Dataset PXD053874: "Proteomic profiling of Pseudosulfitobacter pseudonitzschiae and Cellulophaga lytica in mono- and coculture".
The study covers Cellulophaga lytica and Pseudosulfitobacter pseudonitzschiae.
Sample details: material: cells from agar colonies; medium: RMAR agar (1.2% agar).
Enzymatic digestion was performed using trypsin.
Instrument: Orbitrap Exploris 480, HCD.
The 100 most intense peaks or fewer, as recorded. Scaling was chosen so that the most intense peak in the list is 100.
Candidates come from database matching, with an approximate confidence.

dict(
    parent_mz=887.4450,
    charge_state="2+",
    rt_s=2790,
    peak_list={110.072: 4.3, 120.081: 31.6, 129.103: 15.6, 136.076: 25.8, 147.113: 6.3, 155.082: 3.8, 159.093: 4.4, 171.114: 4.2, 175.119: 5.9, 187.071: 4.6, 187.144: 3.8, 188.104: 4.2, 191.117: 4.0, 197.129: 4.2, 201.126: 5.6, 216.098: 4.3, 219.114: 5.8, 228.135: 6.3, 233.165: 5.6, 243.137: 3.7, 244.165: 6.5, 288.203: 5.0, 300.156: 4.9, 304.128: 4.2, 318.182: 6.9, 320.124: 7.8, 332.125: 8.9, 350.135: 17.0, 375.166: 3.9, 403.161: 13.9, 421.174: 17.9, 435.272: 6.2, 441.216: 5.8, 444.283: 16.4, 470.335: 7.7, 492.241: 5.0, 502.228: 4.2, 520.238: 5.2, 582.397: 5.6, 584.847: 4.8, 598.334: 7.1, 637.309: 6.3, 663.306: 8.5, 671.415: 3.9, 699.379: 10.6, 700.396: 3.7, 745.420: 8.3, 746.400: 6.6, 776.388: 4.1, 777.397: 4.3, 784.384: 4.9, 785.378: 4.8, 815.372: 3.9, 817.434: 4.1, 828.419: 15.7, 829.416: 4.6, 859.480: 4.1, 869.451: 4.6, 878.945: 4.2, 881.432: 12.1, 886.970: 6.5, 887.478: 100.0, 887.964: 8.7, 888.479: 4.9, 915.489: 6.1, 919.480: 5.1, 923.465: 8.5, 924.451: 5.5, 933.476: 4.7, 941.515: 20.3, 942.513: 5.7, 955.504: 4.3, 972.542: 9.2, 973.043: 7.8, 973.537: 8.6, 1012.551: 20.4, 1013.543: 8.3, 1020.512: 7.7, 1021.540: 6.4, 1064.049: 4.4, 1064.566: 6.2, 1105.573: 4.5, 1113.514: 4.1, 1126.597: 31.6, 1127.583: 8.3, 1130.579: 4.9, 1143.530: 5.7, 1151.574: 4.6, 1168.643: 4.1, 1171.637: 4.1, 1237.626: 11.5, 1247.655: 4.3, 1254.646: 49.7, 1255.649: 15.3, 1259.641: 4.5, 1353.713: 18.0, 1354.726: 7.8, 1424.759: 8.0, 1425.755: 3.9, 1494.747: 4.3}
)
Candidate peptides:
#1 EGYAVQNALETYFLR (secure)
Modifications: none; Formula: C81H120N20O25; Error: +1.2 ppm; Backbone bonds with an ion: 13 of 14; From protein: Lipoprotein (Celly_0023, F0RFB6); Protein positions: 65-79; Taxon: Cellulophaga lytica; Residues the ladder does not order: E1-G2
Identified fragments: 1254.646 [y10]; 120.081 [immonium F]; 1126.597 [y9]; 136.076 [immonium Y]; 1012.551 [y8]; 941.515 [y7]; 1353.713 [y11]; 421.174 [b4]; 350.135 [b3]; 828.419 [y6]; 1255.649 [y10 13C]; 403.161 [b4-H2O]; 1237.626 [y10-NH3]; 699.379 [y5]; 332.125 [b3-H2O]; 1424.759 [y12]; 1354.726 [y11 13C]; 598.334 [y4]; 228.135 [int. VQ]; 435.272 [y3]; 175.119 [y1]; 942.513 [y7 13C]; 520.238 [b5]; 288.203 [y2]; 187.071 [b2]; 829.416 [y6 13C]; 502.228 [b5-H2O]; 878.945 [prec-NH3(2+)]; 171.114 [int. AV]; 1425.755 [y12 13C]; 815.372 [b8-H2O]